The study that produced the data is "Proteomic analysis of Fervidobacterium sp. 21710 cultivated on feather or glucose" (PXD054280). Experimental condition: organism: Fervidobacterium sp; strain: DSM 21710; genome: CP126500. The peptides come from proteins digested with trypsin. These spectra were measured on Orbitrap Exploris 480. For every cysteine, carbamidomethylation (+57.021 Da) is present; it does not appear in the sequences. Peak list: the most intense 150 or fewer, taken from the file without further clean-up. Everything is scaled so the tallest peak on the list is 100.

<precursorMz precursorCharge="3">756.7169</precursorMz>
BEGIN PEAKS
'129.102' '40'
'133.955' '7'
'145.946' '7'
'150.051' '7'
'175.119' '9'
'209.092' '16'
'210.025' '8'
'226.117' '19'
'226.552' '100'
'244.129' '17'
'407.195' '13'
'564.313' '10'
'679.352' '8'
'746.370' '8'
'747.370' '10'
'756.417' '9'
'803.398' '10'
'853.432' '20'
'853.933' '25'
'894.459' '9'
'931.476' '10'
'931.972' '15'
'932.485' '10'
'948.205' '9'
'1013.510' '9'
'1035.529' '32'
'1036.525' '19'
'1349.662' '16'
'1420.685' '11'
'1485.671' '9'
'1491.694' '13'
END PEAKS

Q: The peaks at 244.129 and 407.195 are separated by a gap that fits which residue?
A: Gap 163.066: tyrosine (Y), residue mass 163.063.

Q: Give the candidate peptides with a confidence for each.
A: DKYGVTIAAGQEPMKDEIFR - almost certain

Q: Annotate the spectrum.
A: y8 (1035.529), y15++ isotope (853.933), y15++ (853.432), y8 isotope (1036.525), b2-H2O (226.117), b2 (244.129), y11 (1349.662), y17++ isotope (931.972), b3 (407.195), y12 (1420.685), y4 (564.313), y17++ (931.476), y1 (175.119), y16-NH3++ (894.459), y13++ (746.370)

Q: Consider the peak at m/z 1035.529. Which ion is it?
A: Assignment for m/z 1035.529: y8, i.e. the last 8 residues (PMKDEIFR), charge 1+.

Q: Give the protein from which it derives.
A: Alanine--glyoxylate aminotransferase family protein (ENT78_00720, A0A7V4KBD8, Fervidobacterium pennivorans), residues 312 to 331; number of other genes with the same peptide: 4.

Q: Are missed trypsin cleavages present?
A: The number of missed sites is 2: after K2 and K15.